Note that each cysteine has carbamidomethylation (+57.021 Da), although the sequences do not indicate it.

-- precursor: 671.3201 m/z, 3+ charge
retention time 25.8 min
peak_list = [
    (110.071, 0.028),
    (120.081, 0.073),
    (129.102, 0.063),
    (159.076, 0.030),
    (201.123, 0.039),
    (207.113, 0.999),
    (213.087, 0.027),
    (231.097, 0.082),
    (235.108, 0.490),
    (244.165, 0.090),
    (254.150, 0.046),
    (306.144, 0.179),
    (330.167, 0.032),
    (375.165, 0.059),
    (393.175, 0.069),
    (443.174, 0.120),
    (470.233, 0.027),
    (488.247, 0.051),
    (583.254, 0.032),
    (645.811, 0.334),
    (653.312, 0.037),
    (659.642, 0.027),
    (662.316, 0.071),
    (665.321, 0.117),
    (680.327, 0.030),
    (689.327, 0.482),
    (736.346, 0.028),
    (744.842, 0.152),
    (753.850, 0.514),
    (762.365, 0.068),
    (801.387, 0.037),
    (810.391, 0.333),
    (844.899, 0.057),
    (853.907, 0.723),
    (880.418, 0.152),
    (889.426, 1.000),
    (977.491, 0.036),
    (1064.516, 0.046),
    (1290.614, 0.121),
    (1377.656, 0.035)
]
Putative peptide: SFASLESPESSKSTENSPK - 99%
Modifications: none | Molecular formula: C84H134N22O35 | Error: +0.1 ppm | Share of listed intensity explained: 95% | Order not fixed by the main ion series: S1-F2, P8-E9, S11-K12, S13-S17, P18-K19
What each peak is: y(2) (244.165) | y(7) (762.365) | y(9) (977.491) | y(10) (1064.516) | y(12) (1290.614) | y(12)^2 (645.811) | y(13) (1377.656) | y(13)^2 (689.327) | y(14)^2 (753.850) | y(15)^2 (810.391) | y(16)^2 (853.907) | y(17)^2 (889.426) | b(2) (235.108) | b(3) (306.144) | b(4) (393.175) | y(1)-H2O (129.102) | y(13)-H2O^2 (680.327) | y(14)-H2O^2 (744.842) | y(16)-H2O^2 (844.899) | y(17)-H2O^2 (880.418) | b(4)-H2O (375.165) | b(5)-H2O (488.247) | a(2) (207.113) | p-H2O^3 (665.321) | internal AS (159.076) | internal SL (201.123) | internal TE-H2O (213.087) | internal TE (231.097) | internal SLE (330.167) | internal ESPE (443.174) | imm. F (120.081)

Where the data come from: Sample details: run type: standard. Precursors were fragmented using HCD. Material: synthetic peptides.